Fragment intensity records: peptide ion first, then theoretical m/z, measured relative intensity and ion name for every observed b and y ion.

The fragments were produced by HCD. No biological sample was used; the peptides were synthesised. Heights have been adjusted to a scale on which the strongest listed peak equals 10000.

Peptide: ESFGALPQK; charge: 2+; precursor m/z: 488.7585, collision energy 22
147.1128 (1500) "y1"
217.0819 (1700) "b2"
275.1714 (400) "y2"
307.1870 (100) "y6++"
364.1503 (200) "b3"
372.2242 (10000) "y3"
380.7213 (5801) "y7++"
421.1718 (100) "b4"
424.2372 (400) "y8++"
485.3082 (6802) "y4"
492.2089 (300) "b5"
556.3453 (1899) "y5"
605.2930 (300) "b6"
613.3668 (5601) "y6"
760.4352 (2200) "y7"
847.4672 (200) "y8"

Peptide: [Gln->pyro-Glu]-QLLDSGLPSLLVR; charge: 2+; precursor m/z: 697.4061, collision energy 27
175.1190 (500) "y1"
274.1874 (500) "y2"
338.2074 (800) "b3"
342.7238 (200) "y6++"
387.2714 (500) "y3"
453.2344 (1899) "b4"
500.3555 (100) "y4"
540.2664 (800) "b5"
587.3875 (200) "y5"
597.2878 (1400) "b6"
684.4403 (10000) "y6"
710.3719 (500) "b7"
797.5244 (500) "y7"
854.5458 (1600) "y8"
941.5778 (1000) "y9"
1056.6047 (600) "y10"

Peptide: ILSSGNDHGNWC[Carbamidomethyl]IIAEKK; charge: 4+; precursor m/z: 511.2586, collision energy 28
147.1128 (1515) "y1"
227.1754 (5151) "b2"
238.1474 (202) "y4++"
275.2078 (3030) "y2"
294.6894 (707) "y5++"
314.2074 (303) "b3"
351.2314 (505) "y6++"
404.2504 (1212) "y3"
431.2468 (606) "y7++"
475.2875 (6060) "y4"
524.2864 (606) "y8++"
547.9316 (707) "y14+++"
576.9423 (2424) "y15+++"
588.3715 (9800) "y5"
591.2703 (404) "b11++"
605.9529 (10000) "y16+++"
609.8186 (606) "y10++"
643.6476 (1818) "y17+++"
671.2856 (707) "b12++"
678.3481 (1718) "y11++"
701.4556 (4849) "y6"
727.8277 (202) "b13++"
735.8616 (606) "y12++"
792.8830 (505) "y13++"
821.3937 (5352) "y14++"
861.4863 (1515) "y7"
864.9097 (5049) "y15++"
908.4258 (3738) "y16++"
1218.6300 (303) "y10"
1341.5641 (303) "b12"

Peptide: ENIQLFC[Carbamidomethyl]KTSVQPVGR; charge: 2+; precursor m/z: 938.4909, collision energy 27
244.0928 (4900) "b2"
357.1768 (1700) "b3"
428.2616 (8501) "y4"
485.2354 (1600) "b4"
556.3202 (2300) "y5"
598.3195 (2200) "b5"
742.4206 (2100) "y7"
760.4061 (2500) "y13++"
816.9481 (3899) "y14++"
843.4683 (5801) "y8"
873.9696 (2600) "y15++"
971.5632 (2100) "y9"
1131.5939 (7598) "y10"
1278.6624 (10000) "y11"
1391.7463 (6201) "y12"
1519.8049 (1801) "y13"

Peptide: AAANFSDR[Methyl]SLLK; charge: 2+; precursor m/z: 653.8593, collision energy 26
143.0815 (1801) "b2"
147.1128 (5200) "y1"
214.1186 (1400) "b3"
260.1969 (3999) "y2"
328.1616 (1400) "b4"
460.3130 (400) "y4"
467.7225 (500) "b9++"
475.2299 (1300) "b5"
490.2822 (500) "y8++"
524.2645 (900) "b10++"
547.3036 (4399) "y9++"
562.2620 (300) "b6"
580.8066 (900) "b11++"
582.8222 (10000) "y10++"
618.3408 (3401) "y11++"
630.4297 (3601) "y5"
677.2889 (1600) "b7"
745.4567 (400) "y6"
832.4887 (3999) "y7"
847.4057 (300) "b8"
934.4377 (900) "b9"
979.5571 (2200) "y8"
1047.5217 (6602) "b10"
1093.6000 (2400) "y9"
1160.6058 (8599) "b11"
1164.6372 (1200) "y10"

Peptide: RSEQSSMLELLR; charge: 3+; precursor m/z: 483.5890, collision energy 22
175.1190 (900) "y1"
244.1404 (300) "b2"
251.1244 (600) "b4++"
265.6685 (100) "y4++"
288.2030 (1400) "y2"
294.6404 (400) "b5++"
322.2105 (2500) "y5++"
338.1565 (600) "b6++"
373.1830 (500) "b3"
387.7307 (1000) "y6++"
401.2871 (3501) "y3"
403.6767 (500) "b7++"
431.2468 (200) "y7++"
460.2187 (800) "b8++"
474.7628 (500) "y8++"
501.2416 (1700) "b4"
524.7401 (500) "b9++"
530.3297 (10000) "y4"
581.2820 (100) "b10++"
588.2736 (1600) "b5"
643.4138 (8999) "y5"
675.3057 (5898) "b6"
774.4542 (4099) "y6"
806.3461 (6699) "b7"
861.4863 (1100) "y7"
919.4302 (700) "b8"
948.5182 (600) "y8"
1048.4728 (600) "b9"